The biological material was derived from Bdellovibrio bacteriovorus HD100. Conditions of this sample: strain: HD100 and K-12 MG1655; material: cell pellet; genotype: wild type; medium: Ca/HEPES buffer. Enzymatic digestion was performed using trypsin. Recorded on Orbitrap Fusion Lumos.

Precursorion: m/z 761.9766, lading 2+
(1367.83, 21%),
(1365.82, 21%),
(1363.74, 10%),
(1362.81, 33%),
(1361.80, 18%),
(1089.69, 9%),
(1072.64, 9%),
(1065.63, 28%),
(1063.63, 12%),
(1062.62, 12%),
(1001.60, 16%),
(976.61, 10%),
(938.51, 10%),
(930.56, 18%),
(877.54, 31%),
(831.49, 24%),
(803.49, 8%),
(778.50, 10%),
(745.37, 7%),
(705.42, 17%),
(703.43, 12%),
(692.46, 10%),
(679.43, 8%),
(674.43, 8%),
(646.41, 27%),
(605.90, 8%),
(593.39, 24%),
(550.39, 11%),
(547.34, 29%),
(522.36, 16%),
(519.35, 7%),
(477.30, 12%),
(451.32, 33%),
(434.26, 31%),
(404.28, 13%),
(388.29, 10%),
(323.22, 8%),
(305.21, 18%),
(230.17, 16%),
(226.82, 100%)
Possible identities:
#1 [TMTpro]-ELVGQVAAK[TMTpro] 99%
Modifications: a TMTpro tag on the N-terminus and a TMTpro tag on K9
Calculated monoisotopic mass: 1521.9376 Da
Share of listed intensity explained: 46%
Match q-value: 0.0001
Source protein: Large ribosomal subunit protein uL6 (rplF, Q6MJ27)
Identified fragments:
(1367.83, 21%) ?,
(1365.82, 21%) ?,
(1363.74, 10%) ?,
(1362.81, 33%) ?,
(1361.80, 18%) ?,
(1089.69, 9%) y8,
(1072.64, 9%) b8,
(1065.63, 28%) ?,
(1063.63, 12%) ?,
(1062.62, 12%) ?,
(1001.60, 16%) b7,
(976.61, 10%) y7,
(938.51, 10%) ?,
(930.56, 18%) b6,
(877.54, 31%) y6,
(831.49, 24%) b5,
(803.49, 8%) y5-NH3,
(778.50, 10%) ?,
(745.37, 7%) ?,
(705.42, 17%) ?,
(703.43, 12%) b4,
(692.46, 10%) y4,
(679.43, 8%) ?,
(674.43, 8%) ?,
(646.41, 27%) b3,
(605.90, 8%) ?,
(593.39, 24%) y3,
(550.39, 11%) ?,
(547.34, 29%) b2,
(522.36, 16%) y2,
(519.35, 7%) a2,
(477.30, 12%) ?,
(451.32, 33%) y1,
(434.26, 31%) b1,
(404.28, 13%) ?,
(388.29, 10%) ?,
(323.22, 8%) ?,
(305.21, 18%) tag ion,
(230.17, 16%) ?,
(226.82, 100%) ?